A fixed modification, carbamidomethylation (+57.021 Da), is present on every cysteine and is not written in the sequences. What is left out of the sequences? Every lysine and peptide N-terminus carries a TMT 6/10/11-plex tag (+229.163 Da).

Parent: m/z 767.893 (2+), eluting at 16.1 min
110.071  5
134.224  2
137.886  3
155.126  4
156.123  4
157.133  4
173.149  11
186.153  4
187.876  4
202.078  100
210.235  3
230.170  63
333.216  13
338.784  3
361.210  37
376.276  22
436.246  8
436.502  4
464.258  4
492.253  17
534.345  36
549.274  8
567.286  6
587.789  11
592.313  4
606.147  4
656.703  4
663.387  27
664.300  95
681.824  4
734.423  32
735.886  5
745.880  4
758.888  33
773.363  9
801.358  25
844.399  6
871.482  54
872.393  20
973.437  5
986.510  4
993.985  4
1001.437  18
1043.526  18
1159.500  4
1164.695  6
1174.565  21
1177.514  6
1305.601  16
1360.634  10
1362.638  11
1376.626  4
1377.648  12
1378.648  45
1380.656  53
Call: MMGDHAEGTK, almost certain, 99%
Modifications: only the fixed ones
Formula: C58[13C]8H109N15[15N]2O20S2
Calculated mass: 1533.7685 Da
Cleavages seen: 8 of 9
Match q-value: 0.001
Neutral mass: 1533.771 Da
Order not shown by the fragments: G8-T9
Fragment assignments:
  110.07 imm H
  230.17 cleaved tag
  333.22 a1
  361.21 b1
  376.28 y1
  436.25 y6 2+
  464.26 a2
  492.25 b2
  534.35 y3
  549.27 b3
  587.79 y9 2+
  663.39 y4
  664.30 b4
  734.42 y5
  758.89 precursor-H2O 2+
  773.36 a5
  801.36 b5
  844.40 a6
  871.48 y6
  872.39 b6
  973.44 a7
  986.51 y7
  1001.44 b7
  1043.53 y8
  1159.50 b9
  1174.57 y9

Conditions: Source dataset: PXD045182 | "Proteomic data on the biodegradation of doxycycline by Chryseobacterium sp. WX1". This one is from Chryseobacterium sp. P567. Conditions of this sample: strain: WX1; material: cells; time: 24 h; medium: doxycycline degradation medium. Enzyme: trypsin. Spectra were acquired by HCD fragmentation; the instrument was Orbitrap Exploris 480.